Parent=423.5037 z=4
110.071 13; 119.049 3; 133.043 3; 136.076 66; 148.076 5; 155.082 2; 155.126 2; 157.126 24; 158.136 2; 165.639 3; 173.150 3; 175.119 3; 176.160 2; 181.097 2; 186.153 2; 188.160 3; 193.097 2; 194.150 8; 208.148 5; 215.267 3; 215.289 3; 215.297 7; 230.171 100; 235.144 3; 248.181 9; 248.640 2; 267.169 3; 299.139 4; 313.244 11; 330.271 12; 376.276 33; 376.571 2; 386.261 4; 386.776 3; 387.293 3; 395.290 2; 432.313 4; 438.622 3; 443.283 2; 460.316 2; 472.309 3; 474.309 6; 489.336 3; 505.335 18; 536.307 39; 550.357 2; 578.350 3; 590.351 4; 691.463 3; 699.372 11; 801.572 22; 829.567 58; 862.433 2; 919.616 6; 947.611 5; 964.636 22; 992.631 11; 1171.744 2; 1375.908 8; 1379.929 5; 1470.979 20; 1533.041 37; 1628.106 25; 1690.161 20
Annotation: 376.276 (y(1)), 536.307 (y(2)), 699.372 (y(3)), 862.433 (y(4)), 208.148 (b(2)²⁺), 472.309 (b(3)), 829.567 (b(4)), 992.631 (b(5)), 578.350 (b(6)²⁺), 387.293 (a(2)), 801.572 (a(4)), 964.636 (a(5)), 133.043 (Imm-C(cam)), 136.076 (Imm-Y), 230.171 (intact tag)
Possible peptides:
1. GK(tmt)GK(tmt)YYC(cam)K(tmt) (99%)
Modifications: a TMT 6/10/11-plex tag on K2, a TMT 6/10/11-plex tag on K4, carbamidomethylation on C7 and a TMT 6/10/11-plex tag on K8
Theoretical neutral mass: 1689.9845 Da
Precursor mass error: +0.7 ppm
Intensity explained: 54%
Backbone bonds with an ion: 6 of 7
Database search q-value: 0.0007
Species: Homo sapiens

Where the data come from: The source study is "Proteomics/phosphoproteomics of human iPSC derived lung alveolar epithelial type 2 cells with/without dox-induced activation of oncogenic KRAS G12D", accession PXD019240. Origin (species): Homo sapiens. Recorded for this sample: strain: iPSC line with NKX2-1 GFP and SFTPC tdTomato reporters; material: iPSC-derived alveolar epithelial type 2 cells; genotype: doxycycline-inducible KRAS G12D in AAVS1; extract: whole proteome; tmt mix: doxycycline vs vehicle. Digestion of the proteins employed trypsin. The measurements were made on Q Exactive HF-X. Fragments with a clear isotope pattern were recalculated as singly charged ions.